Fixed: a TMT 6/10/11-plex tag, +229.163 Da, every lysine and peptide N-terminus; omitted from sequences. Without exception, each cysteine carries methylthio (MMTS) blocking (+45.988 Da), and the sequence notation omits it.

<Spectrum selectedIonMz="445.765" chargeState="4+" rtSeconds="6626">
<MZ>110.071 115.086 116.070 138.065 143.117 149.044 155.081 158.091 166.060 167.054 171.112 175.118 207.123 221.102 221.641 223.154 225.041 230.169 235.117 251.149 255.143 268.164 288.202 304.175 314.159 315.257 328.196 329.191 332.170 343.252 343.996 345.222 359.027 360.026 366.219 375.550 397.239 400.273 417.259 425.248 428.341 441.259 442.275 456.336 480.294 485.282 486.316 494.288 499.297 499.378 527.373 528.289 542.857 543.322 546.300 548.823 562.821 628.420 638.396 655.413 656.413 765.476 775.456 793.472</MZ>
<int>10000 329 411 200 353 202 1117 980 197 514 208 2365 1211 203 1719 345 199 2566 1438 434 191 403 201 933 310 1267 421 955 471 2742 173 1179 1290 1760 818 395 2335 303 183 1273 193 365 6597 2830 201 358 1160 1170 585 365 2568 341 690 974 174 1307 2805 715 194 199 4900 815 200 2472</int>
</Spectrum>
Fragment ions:
- 110.071: Imm-H
- 143.117: int(GI-CO)
- 155.081: int(PG)
- 158.091: y1-NH3
- 171.112: int(GI)
- 175.118: y1
- 207.123: int(HP-CO)
- 221.641: y4 2+
- 223.154: int(HL-CO)
- 230.169: intact tag
- 235.117: int(HP)
- 251.149: int(HL)
- 268.164: int(PGI)
- 288.202: y2
- 315.257: a1
- 328.196: y3-NH3
- 332.170: int(HPP)
- 343.252: b1
- 345.222: y3
- 375.550: b8 3+
- 397.239: b5 2+
- 425.248: y4-NH3
- 428.341: a2
- 441.259: parent-H2O 4+
- 442.275: y4
- 456.336: b2
- 485.282: b7-H2O 2+
- 494.288: b7 2+
- 499.378: a3
- 527.373: b3
- 543.322: y5
- 546.300: int(PPHLT)
- 562.821: b8 2+
- 628.420: a4
- 656.413: b4
- 765.476: a5
- 775.456: b5-H2O
- 793.472: b5
Call: LLAEHPPHLTPGIR (0.99)
Elemental formula: C79[13C]4H135N22[15N]O20
Calculated mass: 1779.0358 Da
Bonds covered: 12 of 13
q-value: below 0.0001

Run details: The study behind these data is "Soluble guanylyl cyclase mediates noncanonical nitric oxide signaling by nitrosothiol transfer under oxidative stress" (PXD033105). Species listed for the study: Mus musculus and Rattus norvegicus. Cleaved with trypsin. Tandem mass spectra were obtained on Q Exactive HF.